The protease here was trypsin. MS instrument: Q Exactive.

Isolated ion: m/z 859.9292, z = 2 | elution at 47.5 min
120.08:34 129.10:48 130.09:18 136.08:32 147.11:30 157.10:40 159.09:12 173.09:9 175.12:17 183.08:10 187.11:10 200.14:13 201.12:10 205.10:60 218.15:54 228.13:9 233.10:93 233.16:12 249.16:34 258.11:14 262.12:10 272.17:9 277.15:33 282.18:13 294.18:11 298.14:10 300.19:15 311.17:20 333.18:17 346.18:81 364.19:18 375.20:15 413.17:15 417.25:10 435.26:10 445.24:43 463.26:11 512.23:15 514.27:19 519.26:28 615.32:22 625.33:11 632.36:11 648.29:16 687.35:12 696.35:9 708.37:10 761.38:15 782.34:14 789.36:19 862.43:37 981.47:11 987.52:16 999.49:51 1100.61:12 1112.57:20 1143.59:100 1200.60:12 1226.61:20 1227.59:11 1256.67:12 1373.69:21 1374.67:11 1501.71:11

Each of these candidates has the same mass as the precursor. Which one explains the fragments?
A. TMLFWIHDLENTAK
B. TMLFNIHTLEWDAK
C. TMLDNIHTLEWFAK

Answer: B
A count of matched b and y ions gives 8 for A, 15 for B and 7 for C.

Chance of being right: 0.99
Peak labels: 233.10 b_2 | 346.18 b_3 | 205.10 a_2 | 218.15 y_2 | 999.49 y_8 | 129.10 y_1-H2O | 862.43 y_7 | 120.08 imm F | 147.11 y_1 | 1373.69 y_11 | 1226.61 y_10 | 1112.57 y_9 | 130.09 y_1-NH3 | 333.18 y_3 | 648.29 y_5 | 375.20 int(LFN) | 761.38 y_6 | 200.14 y_2-H2O | 1200.60 b_10 | 159.09 imm W | 687.35 y_11^2+ | 981.47 y_8-H2O | 1501.71 b_12 | 262.12 int(FN) | 201.12 y_2-NH3 | 228.13 int(NI)